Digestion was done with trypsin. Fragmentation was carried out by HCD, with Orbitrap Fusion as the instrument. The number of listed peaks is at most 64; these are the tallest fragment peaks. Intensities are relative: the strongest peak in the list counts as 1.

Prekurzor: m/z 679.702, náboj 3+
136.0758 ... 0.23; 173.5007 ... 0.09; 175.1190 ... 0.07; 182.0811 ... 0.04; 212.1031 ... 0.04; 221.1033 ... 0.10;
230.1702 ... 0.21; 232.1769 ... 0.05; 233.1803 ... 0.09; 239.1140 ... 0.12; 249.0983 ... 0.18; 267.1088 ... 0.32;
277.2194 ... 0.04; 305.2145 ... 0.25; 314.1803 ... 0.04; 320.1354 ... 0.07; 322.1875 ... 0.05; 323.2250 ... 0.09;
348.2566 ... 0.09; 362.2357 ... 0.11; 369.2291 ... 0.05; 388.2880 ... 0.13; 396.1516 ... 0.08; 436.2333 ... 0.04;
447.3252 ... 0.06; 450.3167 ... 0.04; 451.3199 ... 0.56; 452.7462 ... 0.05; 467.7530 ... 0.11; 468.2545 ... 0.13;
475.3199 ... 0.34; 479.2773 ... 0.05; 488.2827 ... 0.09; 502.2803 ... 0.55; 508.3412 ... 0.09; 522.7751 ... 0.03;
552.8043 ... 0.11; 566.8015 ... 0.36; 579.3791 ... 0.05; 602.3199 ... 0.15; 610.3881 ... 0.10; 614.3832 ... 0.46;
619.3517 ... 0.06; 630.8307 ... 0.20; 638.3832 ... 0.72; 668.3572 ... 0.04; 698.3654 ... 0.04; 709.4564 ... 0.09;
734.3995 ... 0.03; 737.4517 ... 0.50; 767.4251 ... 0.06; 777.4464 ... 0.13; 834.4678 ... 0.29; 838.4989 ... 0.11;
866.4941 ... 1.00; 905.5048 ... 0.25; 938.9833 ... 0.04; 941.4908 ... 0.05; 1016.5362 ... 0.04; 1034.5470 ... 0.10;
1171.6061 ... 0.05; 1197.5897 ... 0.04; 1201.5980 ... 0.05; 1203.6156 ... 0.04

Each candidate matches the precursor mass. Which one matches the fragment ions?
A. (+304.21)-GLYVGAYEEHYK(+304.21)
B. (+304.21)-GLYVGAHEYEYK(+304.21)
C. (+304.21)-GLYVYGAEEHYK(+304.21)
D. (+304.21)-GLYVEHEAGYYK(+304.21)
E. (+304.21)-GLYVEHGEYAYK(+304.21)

Pick D, (+304.21)-GLYVEHEAGYYK(+304.21).

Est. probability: 0.99
Assigned peaks: y1+ 451.3199; y2+ 614.3832; y3+ 777.4464; y4+ 834.4678; y5+ 905.5048; y6+ 1034.5470; y7+ 1171.6061; b1+ 362.2357; b2+ 475.3199; b3+ 638.3832; b4+ 737.4517; b5+ 866.4941; b6++ 502.2803; b7++ 566.8015; b8++ 602.3199; b9++ 630.8307; y6-H2O+ 1016.5362; a2+ 447.3252; a3+ 610.3881; a4+ 709.4564; a5+ 838.4989; EH-CO internal 239.1140; EH-H2O internal 249.0983; EH internal 267.1088; EHE internal 396.1516; immonium Y 136.0758; cleaved tag 305.2145